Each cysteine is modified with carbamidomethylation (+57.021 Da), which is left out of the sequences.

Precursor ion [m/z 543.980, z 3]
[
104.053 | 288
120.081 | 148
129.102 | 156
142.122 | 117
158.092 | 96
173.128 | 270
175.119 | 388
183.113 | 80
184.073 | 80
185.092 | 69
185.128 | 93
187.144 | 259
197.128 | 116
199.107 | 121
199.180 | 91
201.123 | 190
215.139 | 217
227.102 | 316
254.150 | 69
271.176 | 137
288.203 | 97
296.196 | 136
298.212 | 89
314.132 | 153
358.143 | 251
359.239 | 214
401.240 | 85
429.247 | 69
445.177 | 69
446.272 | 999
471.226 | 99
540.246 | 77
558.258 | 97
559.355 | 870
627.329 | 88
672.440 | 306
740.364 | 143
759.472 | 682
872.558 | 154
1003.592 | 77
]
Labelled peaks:
175.119  y_1
288.203  y_2
359.239  y_3
446.272  y_4
559.355  y_5
672.440  y_6
759.472  y_7
872.558  y_8
1003.592  y_9
215.139  b_2
401.240  b_4
627.329  b_6
158.092  y_1-NH3
271.176  y_2-NH3
429.247  y_4-NH3
197.128  b_2-H2O
296.196  b_3-H2O
740.364  b_7-H2O
187.144  a_2
173.128  int TV-CO
183.113  int TV-H2O
185.092  int SP
185.128  int AL
199.107  int PE-CO
201.123  int TV
227.102  int PE
314.132  int SPE
358.143  int PEM
445.177  int SPEM
471.226  int PEML
558.258  int PEMLS
104.053  immonium M
Candidate: LTVSPEMLSLLSALR
Assignment confidence: 0.99
Other contenders: none close
PTMs: none
Calculated mass: 1628.9171 Da
Matched intensity: 90%
Bond coverage: 11 of 14
From protein: Phosphomannomutase (sec53, Q7SCR9)
Residues: 37-51
Species: Neurospora crassa
Order not fixed by the main ion series: L1-T2, V3-S4, P5-E6

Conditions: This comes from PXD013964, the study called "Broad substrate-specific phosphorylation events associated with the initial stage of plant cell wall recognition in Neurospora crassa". Sample species: Neurospora crassa. Experimental condition: strain: FGSC 2489; genotype: wild type; medium: Vogel's salts, pre-grown on 2% sucrose; treatment: glucomannodextrins; dose: 2 mM; time: 2 minute. The peptides result from digestion with trypsin. What were the spectra measured on? Q Exactive.